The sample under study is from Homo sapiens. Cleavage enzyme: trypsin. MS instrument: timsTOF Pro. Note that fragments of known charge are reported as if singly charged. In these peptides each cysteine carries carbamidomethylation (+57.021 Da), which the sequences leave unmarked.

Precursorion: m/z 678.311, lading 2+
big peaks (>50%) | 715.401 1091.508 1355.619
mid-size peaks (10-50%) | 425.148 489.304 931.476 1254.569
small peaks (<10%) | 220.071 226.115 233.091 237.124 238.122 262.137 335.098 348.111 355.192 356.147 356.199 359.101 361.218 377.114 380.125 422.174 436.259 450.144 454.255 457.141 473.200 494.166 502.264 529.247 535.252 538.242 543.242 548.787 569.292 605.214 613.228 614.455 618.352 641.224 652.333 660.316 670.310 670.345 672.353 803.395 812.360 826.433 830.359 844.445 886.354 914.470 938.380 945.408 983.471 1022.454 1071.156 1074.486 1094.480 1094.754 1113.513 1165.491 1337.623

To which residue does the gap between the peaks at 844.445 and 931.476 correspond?
The two peaks differ by 87.031; this matches serine (S), residue mass 87.032.

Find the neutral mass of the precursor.
1354.607 Da = 2 × (m/z − 1.00728).

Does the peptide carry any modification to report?
No, nothing to report.

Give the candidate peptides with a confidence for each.
  TYCSEPEKVDK (99%)

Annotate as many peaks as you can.
1091.508: y9+ | 1355.619: p+ | 715.401: y6+ | 931.476: y8+ | 1254.569: y10+ | 489.304: y4+ | 425.148: b3+ | 237.124: a2+ | 844.445: y7+ | 569.292: internal-PEKVD | 641.224: b5+ | 826.433: y7-H2O+ | 618.352: y5+ | 494.166: b4-H2O+ | 1094.480: b9+ | 377.114: internal-CSE | 1074.486: y9-NH3+ | 262.137: y2+ | 359.101: internal-CSE-H2O | 356.147: internal-EPE | 613.228: a5+

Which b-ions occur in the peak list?
b3, b5 and b9.

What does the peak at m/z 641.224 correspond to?
m/z 641.224 corresponds to b5+, i.e. the first 5 residues (TYCSE), charge 1+.

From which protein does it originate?
Ceruloplasmin (CP, P00450), residues 238 to 248.

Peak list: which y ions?
y2, y4, y5, y6, y7, y8, y9 and y10.